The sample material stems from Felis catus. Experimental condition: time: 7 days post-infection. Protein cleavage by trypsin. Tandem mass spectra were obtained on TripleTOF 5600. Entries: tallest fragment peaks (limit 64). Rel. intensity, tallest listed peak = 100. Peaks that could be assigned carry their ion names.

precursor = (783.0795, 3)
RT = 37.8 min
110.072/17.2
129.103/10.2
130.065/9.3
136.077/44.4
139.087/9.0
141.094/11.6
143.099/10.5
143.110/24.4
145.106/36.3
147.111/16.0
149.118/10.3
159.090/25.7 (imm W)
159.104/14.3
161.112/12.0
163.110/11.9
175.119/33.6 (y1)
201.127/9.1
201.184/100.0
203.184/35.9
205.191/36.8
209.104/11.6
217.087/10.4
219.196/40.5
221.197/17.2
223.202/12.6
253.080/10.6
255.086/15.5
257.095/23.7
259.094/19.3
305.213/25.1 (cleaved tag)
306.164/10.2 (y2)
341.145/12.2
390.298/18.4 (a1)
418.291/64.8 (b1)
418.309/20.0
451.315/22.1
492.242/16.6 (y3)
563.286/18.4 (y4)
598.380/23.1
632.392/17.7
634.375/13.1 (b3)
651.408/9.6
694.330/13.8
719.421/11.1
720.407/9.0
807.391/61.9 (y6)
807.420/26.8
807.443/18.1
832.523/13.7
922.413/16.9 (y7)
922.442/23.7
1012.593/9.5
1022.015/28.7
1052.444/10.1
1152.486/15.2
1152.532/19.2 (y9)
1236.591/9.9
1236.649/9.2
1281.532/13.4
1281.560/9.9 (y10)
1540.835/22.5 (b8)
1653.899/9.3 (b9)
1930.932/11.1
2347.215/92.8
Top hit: (itraq8)-LSEK(itraq8)ETEDLMAWMR
Est. probability: 0.99
Alternative assignments: none close
Mods: an iTRAQ 8-plex tag on the N-terminus and an iTRAQ 8-plex tag on K4
Formula: C88[13C]14H167N25[15N]2O31S2
Calculated monoisotopic mass: 2346.2173 Da
Explained intensity: 27%
Backbone bonds with an ion: 11 of 13
Species: Felis catus